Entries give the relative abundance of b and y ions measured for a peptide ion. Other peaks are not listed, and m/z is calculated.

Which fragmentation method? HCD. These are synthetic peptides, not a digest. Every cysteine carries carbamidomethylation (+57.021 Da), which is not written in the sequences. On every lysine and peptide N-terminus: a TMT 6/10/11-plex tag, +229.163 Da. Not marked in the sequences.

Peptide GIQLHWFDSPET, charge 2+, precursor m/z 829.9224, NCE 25
249.108 ... 20 [y2]
346.161 ... 939 [y3]
400.276 ... 40 [b2]
433.193 ... 300 [y4]
482.782 ... 400 [b6²⁺]
528.334 ... 90 [b3]
548.220 ... 40 [y5]
556.316 ... 340 [b7²⁺]
613.830 ... 789 [b8²⁺]
641.418 ... 240 [b4]
657.346 ... 889 [b9²⁺]
695.288 ... 130 [y6]
705.872 ... 130 [b10²⁺]
770.393 ... 999 [b11²⁺]
778.477 ... 529 [b5]
881.368 ... 170 [y7]
964.557 ... 200 [b6]
1018.427 ... 60 [y8]
1111.625 ... 90 [b7]
1131.510 ... 10 [y9]
1226.652 ... 180 [b8]
1313.684 ... 260 [b9]

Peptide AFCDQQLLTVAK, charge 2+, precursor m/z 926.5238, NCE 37
301.207 ... 519 [b1]
376.276 ... 659 [y1]
447.313 ... 679 [y2]
448.276 ... 290 [b2]
546.381 ... 330 [y3]
608.306 ... 180 [b3]
647.429 ... 529 [y4]
723.333 ... 999 [b4]
760.513 ... 350 [y5]
851.392 ... 320 [b5]
873.597 ... 220 [y6]
979.451 ... 649 [b6]
1001.656 ... 80 [y7]
1092.535 ... 470 [b7]
1129.714 ... 150 [y8]
1205.619 ... 270 [b8]
1244.741 ... 50 [y9]
1306.666 ... 150 [b9]
1404.772 ... 60 [y10]
1405.735 ... 70 [b10]
1476.772 ... 70 [b11]
1551.840 ... 50 [y11]

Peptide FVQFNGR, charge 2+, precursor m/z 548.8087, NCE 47
175.119 ... 450 [y1]
232.140 ... 160 [y2]
346.183 ... 110 [y3]
377.239 ... 999 [b1]
476.307 ... 649 [b2]
493.252 ... 110 [y4]
604.366 ... 370 [b3]
621.310 ... 70 [y5]
720.379 ... 90 [y6]
751.434 ... 30 [b4]

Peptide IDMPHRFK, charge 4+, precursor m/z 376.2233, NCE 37
343.254 ... 20 [b1]
376.276 ... 999 [y1]
408.756 ... 20 [y4²⁺]
457.282 ... 30 [y5²⁺]
458.281 ... 80 [b2]
523.344 ... 10 [y2]

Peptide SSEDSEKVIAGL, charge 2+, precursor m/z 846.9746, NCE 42
132.102 ... 40 [y1]
189.123 ... 50 [y2]
260.160 ... 30 [y3]
317.202 ... 300 [b1]
404.234 ... 140 [b2]
533.277 ... 190 [b3]
611.322 ... 999 [b7²⁺]
648.304 ... 729 [b4]
660.856 ... 549 [b8²⁺]
717.398 ... 200 [b9²⁺]
735.336 ... 140 [b5]
752.917 ... 90 [b10²⁺]
781.427 ... 30 [b11²⁺]
829.571 ... 60 [y6]
864.378 ... 310 [b6]
958.613 ... 10 [y7]
1160.672 ... 10 [y9]
1221.636 ... 10 [b7]
1376.747 ... 10 [y11]

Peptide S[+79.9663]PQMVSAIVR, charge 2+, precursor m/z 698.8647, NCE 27
175.119 ... 180 [y1]
274.187 ... 30 [y2]
387.271 ... 20 [y3]
397.169 ... 999 [b1]
458.309 ... 20 [y4]
545.341 ... 70 [y5]
622.280 ... 30 [b3]
644.409 ... 60 [y6]
753.320 ... 50 [b4]
775.449 ... 40 [y7]
852.389 ... 40 [b5]
1000.561 ... 539 [y9]
1010.458 ... 20 [b7]
1123.542 ... 40 [b8]
1222.610 ... 50 [b9]

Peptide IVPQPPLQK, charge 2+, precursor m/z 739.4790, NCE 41
343.254 ... 849 [b1]
357.739 ... 60 [y4²⁺]
376.276 ... 160 [y1]
406.266 ... 190 [y5²⁺]
442.323 ... 519 [b2]
504.334 ... 160 [y2]
539.375 ... 20 [b3]
617.418 ... 80 [y3]
667.434 ... 140 [b4]
714.471 ... 250 [y4]
811.524 ... 999 [y5]
939.582 ... 10 [y6]
1036.635 ... 170 [y7]
1135.704 ... 30 [y8]

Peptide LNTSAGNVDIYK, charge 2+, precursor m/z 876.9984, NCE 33
343.254 ... 839 [b1]
376.276 ... 999 [y1]
457.297 ... 460 [b2]
539.339 ... 629 [y2]
558.345 ... 280 [b3]
645.377 ... 260 [b4]
652.423 ... 819 [y3]
716.414 ... 210 [b5]
767.450 ... 230 [y4]
773.435 ... 100 [b6]
866.518 ... 80 [y5]
887.478 ... 190 [b7]
980.561 ... 40 [y6]
986.547 ... 110 [b8]
1037.583 ... 150 [y7]
1101.574 ... 440 [b9]
1108.620 ... 90 [y8]
1195.652 ... 90 [y9]
1214.658 ... 110 [b10]
1296.700 ... 50 [y10]
1377.721 ... 50 [b11]
1410.743 ... 60 [y11]

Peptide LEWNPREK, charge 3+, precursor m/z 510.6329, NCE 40
331.213 ... 10 [y3²⁺]
343.254 ... 380 [b1]
376.276 ... 400 [y1]
379.740 ... 270 [y4²⁺]
436.761 ... 50 [y5²⁺]
472.297 ... 999 [b2]
505.318 ... 539 [y2]
513.290 ... 90 [b6²⁺]
529.801 ... 300 [y6²⁺]
577.811 ... 30 [b7²⁺]
594.322 ... 150 [y7²⁺]
658.376 ... 310 [b3]
758.472 ... 60 [y4]
772.419 ... 370 [b4]
869.472 ... 30 [b5]
872.515 ... 40 [y5]
1058.594 ... 30 [y6]
1187.637 ... 30 [y7]